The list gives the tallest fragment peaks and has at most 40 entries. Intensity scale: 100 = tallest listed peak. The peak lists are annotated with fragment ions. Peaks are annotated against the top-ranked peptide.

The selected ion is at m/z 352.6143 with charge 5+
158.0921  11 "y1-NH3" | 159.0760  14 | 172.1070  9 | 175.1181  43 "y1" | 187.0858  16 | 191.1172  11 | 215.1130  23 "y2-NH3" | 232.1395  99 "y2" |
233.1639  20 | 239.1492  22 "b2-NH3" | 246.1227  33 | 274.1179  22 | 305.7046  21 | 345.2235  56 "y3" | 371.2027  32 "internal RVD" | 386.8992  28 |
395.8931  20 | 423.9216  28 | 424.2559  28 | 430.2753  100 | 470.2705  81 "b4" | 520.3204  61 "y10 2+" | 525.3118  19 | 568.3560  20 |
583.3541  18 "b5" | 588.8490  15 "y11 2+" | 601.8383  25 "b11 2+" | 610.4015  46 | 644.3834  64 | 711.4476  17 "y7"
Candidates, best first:
* VRVDIHTARPGIVIGR (0.99)
Modifications: none
Elemental formula: C77H135N27O20
Calculated monoisotopic mass: 1758.0377 Da
Precursor error: -1.4 ppm
Intensity explained: 50%
Backbone bonds with an ion: 8 of 15
Protein: Small ribosomal subunit protein uS3 (rpsC, A0QSD7)
Species: Mycolicibacterium smegmatis

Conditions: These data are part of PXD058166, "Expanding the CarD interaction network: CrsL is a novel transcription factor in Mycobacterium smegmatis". The specimen is from Mycolicibacterium smegmatis. Sample conditions: material: cells; genotype: CarD-FLAG; treatment: anhydrotetracycline induction; dose: 1 ng/mL anhydrotetracycline; time: exponential phase (6 h); medium: Middlebrook 7H9 with 0.2% glycerol and 0.05% Tween 80; extract: anti-FLAG immunoprecipitation eluate. The digestion used trypsin. The instrument in this experiment was Orbitrap Fusion Lumos; ions were fragmented by HCD.